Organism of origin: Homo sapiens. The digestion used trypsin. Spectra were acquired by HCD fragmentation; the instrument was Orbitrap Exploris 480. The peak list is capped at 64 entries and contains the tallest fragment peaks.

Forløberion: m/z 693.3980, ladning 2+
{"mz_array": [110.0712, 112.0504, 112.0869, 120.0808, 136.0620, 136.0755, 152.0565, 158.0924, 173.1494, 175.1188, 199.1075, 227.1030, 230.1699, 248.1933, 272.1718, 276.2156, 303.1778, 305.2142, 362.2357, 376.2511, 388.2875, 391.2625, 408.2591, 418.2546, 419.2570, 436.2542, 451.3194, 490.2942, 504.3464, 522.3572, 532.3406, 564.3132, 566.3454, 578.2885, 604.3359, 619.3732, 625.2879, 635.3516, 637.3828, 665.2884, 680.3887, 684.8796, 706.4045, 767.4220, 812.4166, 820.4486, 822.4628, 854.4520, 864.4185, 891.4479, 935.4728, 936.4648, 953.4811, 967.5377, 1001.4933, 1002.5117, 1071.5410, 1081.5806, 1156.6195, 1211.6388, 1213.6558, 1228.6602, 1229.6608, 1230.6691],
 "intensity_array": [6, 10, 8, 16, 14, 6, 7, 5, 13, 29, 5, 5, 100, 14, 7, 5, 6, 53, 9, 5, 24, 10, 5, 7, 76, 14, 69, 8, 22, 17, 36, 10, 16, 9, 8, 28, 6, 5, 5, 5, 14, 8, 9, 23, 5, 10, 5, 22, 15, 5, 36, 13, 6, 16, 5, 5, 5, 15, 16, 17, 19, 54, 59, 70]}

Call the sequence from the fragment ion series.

For the precursor at m/z 693.3980 in charge state 2+, the neutral mass is 1384.781 Da.

y ions, from the C-terminus, starting at water plus a proton (19.018):
y1 451.3194: +432.3016 = K(+304.21)
y2 566.3454: +115.0260 = D
y3 680.3887: +114.0433 = N
y4 767.4220: +87.0333 = S
y5 854.4520: +87.0300 = S
y6 967.5377: +113.0857 = L/I
How far from the last y ion to MH+? 418.25 = N with the terminal +304.21

b ions read from the N-terminal end; the starting point is a proton (1.007):
b1 419.2570: +418.2497 = N with the terminal +304.21
b2 532.3406: +113.0836 = L/I
b3 619.3732: +87.0326 = S
b4 706.4045: +87.0313 = S
b5 820.4486: +114.0441 = N
b6 935.4728: +115.0242 = D
From the end of the b ladder to the whole peptide (MH+, less water): 432.31 = K(+304.21)

The matched sequence, (tmtpro)-NLSSNDK(tmtpro), has a theoretical mass of 1384.781 Da. The ladders do not distinguish L from I.

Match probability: 99%
Fragment annotation: 451.32 [y1] | 566.35 [y2] | 680.39 [y3] | 767.42 [y4] | 854.45 [y5] | 967.54 [y6] | 419.26 [b1] | 532.34 [b2] | 619.37 [b3] | 706.40 [b4] | 820.45 [b5] | 935.47 [b6] | 391.26 [a1] | 504.35 [a2] | 684.88 [parent-NH3++] | 305.21 [tag ion]